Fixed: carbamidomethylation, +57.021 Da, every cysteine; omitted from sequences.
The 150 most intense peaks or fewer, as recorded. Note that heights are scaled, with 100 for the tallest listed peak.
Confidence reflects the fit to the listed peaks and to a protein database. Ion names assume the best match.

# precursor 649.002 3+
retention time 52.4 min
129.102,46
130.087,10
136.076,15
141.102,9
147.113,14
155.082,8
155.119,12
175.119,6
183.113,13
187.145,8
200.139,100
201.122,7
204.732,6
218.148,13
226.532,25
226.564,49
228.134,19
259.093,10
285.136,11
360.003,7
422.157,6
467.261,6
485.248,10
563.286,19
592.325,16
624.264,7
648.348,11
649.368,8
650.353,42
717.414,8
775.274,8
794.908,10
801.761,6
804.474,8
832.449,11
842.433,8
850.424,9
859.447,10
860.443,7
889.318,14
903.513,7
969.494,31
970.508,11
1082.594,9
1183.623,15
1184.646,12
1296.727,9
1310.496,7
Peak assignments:
m/z 147.113: y1 +K
m/z 218.148: y2 +A
m/z 717.414: y6
m/z 832.449: y7 +D
m/z 969.494: y8 +H
m/z 485.248: y8++
m/z 1082.594: y9 +I
m/z 1183.623: y10 +T
m/z 592.325: y10++
m/z 1296.727: y11 +I
m/z 794.908: y13++ +EY
m/z 859.447: y14++ +E
m/z 228.134: b2 +NI
m/z 129.102: y1-H2O
m/z 130.087: y1-NH3
m/z 201.122: y2-NH3
m/z 850.424: y14-H2O++
m/z 200.139: a2
m/z 259.093: EE internal
m/z 422.157: EEY internal
m/z 136.076: imm Y
Top hit: NIEEYITIHDEELKAK [very strong, 99%]
Molecular formula: C86H137N21O30; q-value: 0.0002; Measured neutral mass: 1943.984 Da

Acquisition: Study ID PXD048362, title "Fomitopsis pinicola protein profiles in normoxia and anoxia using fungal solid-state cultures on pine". Sample from Fomitopsis pinicola. Proteolysis: trypsin. Run on Orbitrap Exploris 480.